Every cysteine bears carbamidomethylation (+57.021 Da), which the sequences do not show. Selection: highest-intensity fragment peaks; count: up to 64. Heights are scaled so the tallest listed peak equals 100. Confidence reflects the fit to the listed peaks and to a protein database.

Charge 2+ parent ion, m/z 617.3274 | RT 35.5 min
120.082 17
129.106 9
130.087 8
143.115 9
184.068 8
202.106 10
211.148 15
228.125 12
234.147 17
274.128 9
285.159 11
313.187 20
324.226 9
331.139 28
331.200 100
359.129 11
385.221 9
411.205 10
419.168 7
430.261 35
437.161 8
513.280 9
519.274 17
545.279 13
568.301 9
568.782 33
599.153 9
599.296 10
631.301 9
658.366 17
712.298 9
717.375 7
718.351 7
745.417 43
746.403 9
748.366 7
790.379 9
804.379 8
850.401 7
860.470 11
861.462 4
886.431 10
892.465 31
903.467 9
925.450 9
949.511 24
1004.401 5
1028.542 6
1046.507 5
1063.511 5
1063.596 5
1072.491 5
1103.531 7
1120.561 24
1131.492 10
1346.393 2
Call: IGNGFSLDVPSK
How sure: confident, 99%
Next best: none
Elemental formula: C55H88N14O18
Backbone bonds with an ion: 8 of 11
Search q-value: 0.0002
Precursor neutral mass: 1232.640 Da
Cleavage: one end was not made by the enzyme
Stretches of unproven order: G2-N3, L7-D8, S11-K12
Fragment annotation: 331.200: y(3), 745.417: y(7), 430.261: y(4), 892.465: y(8), 949.511: y(9), 1120.561: y(11), 313.187: y(3)-H2O, 234.147: y(2), 658.366: y(6), 120.082: immonium F, 285.159: b(3), 886.431: b(9)-NH3, 143.115: a(2), 903.467: b(9), 130.087: y(1)-NH3, 804.379: b(8), 1103.531: y(11)-NH3, 1046.507: y(10)-NH3

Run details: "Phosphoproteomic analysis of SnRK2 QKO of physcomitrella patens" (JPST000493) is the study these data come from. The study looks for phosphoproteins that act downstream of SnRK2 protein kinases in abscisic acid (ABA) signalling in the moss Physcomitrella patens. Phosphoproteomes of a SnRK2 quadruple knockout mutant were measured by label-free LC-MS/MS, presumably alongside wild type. Conditions of this sample: organism: Physcomitrella patens. The protease here was trypsin. Instrument of acquisition: TripleTOF 5600.